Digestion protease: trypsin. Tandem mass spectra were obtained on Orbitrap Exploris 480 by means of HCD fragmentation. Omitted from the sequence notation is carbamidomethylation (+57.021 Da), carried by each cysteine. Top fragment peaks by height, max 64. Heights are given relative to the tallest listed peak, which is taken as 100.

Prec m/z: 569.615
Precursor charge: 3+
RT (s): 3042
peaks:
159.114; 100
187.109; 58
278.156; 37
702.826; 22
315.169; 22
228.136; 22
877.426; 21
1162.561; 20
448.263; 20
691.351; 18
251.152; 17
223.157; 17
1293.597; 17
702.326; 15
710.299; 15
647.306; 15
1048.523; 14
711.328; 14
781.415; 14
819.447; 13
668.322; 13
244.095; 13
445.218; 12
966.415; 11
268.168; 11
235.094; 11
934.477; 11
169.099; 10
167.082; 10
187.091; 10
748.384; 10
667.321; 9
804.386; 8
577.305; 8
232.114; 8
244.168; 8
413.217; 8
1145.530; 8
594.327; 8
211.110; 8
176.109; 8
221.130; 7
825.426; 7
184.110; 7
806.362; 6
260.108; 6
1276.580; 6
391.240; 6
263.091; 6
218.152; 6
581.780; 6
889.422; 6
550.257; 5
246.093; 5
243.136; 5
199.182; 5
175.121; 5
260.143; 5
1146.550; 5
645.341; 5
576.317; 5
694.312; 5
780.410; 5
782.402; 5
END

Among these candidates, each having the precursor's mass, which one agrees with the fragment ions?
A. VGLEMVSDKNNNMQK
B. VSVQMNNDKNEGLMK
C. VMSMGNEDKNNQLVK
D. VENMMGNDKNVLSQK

B

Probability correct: 99%
Ion assignments: a2 (159.114), b2 (187.109), y2 (278.156), y12-NH3++ (702.826), int SVQ (315.169), int VQ (228.136), y10 (1162.561), y4 (448.263), y6 (691.351), y11 (1293.597), y12-H2O++ (702.326), y11++ (647.306), y9 (1048.523), y7 (819.447), int NE (244.095), b3-H2O (268.168), y8 (934.477), b2-H2O (169.099), y14++ (804.386), y5 (577.305), int QM-CO (232.114), y10-NH3 (1145.530), int QM (260.108), y11-NH3 (1276.580), y3 (391.240), y10++ (581.780), int MN (246.093), y2-H2O (260.143)